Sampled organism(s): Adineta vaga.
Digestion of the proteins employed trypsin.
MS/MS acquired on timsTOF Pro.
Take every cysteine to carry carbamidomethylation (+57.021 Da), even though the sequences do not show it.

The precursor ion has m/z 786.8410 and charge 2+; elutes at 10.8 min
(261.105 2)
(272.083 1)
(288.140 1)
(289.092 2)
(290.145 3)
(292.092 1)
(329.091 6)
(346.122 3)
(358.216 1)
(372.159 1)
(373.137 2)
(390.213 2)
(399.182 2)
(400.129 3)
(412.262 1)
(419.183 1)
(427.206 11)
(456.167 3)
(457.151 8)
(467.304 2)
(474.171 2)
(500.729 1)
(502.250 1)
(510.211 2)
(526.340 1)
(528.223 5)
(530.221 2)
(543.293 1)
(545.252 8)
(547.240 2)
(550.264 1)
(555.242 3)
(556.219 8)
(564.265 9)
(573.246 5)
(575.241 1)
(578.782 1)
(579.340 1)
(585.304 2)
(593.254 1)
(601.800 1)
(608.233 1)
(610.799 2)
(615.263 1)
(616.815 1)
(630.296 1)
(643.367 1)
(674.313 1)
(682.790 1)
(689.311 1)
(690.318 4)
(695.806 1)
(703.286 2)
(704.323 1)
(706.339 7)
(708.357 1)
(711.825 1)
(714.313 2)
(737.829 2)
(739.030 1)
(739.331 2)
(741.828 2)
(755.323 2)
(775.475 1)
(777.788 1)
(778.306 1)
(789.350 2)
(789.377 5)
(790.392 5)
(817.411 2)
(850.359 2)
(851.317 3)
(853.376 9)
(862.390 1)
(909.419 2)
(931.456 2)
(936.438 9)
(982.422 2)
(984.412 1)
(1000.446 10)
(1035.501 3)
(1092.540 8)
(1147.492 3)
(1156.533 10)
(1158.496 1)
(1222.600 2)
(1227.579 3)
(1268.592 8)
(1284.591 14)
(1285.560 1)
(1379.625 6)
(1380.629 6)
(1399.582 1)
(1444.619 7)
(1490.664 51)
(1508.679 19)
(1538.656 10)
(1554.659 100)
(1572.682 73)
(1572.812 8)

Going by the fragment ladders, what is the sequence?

Since the precursor at m/z 786.8410 has charge 2+, its neutral mass is 1571.667 Da.

Reading from the C-terminal end, the y series starts at water plus a proton (19.018):
y2 290.145: +271.127 = a gap that could be D + R
y3 427.206: +137.061 = H
y4 564.265: +137.059 = H
y6 706.339: +142.074 = possibly A + A
y7 853.376: +147.037 = M(+15.99)
y8 1000.446: +147.070 = F
y 1156.533: +156.087 = a gap that could be R, or G + V
y 1227.579: +71.046 = A
y 1284.591: +57.012 = G
y 1444.619: +160.028 = C(+57.02)
Beyond the last y ion, up to the whole peptide (MH+): 128.06 = Q

Starting from a proton (1.007), the b series reads from the N-terminus:
b2 289.092: +288.085 = a gap that could be C(+57.02) + Q
b3 346.122: +57.030 = G
b 474.171: +128.049 = a gap that could be Q, or A + G
b 573.246: +99.075 = V

From b 474.171, y 1156.533 and the neutral mass: 57.02 = G

Together the steps give QCGAGVFM[Oxidation][gap 142.074]HH[gap 271.127], with each open stretch written as its mass.

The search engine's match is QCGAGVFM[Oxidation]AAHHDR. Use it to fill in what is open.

142.074 = AA (calculated 142.074)
271.127 = DR (calculated 271.128)
The peptide's calculated mass is 1571.672 Da.

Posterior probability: 0.99
Peak identities: 261.105 [a2] | 289.092 [b2] | 290.145 [y2] | 329.091 [b3-NH3] | 346.122 [b3] | 400.129 [b4-NH3] | 427.206 [y3] | 456.167 [b5-H2O] | 457.151 [b5-NH3] | 474.171 [b5] | 500.729 [y8(2+)] | 545.252 [a6] | 547.240 [y4-NH3] | 550.264 [y9(2+)] | 555.242 [b6-H2O] | 556.219 [b6-NH3] | 564.265 [y4] | 573.246 [b6] | 689.311 [y6-NH3] | 703.286 [b7-NH3] | 706.339 [y6] | 714.313 [y13-NH3(2+)] | 789.377 [y7-CH4SO] | 853.376 [y7] | 936.438 [y8-CH4SO] | 982.422 [y8-H2O] | 1000.446 [y8] | 1092.540 [y10-CH4SO] | 1156.533 [y10] | 1227.579 [y11] | 1284.591 [y12] | 1380.629 [y13-CH4SO] | 1444.619 [y13] | 1572.682 [prec]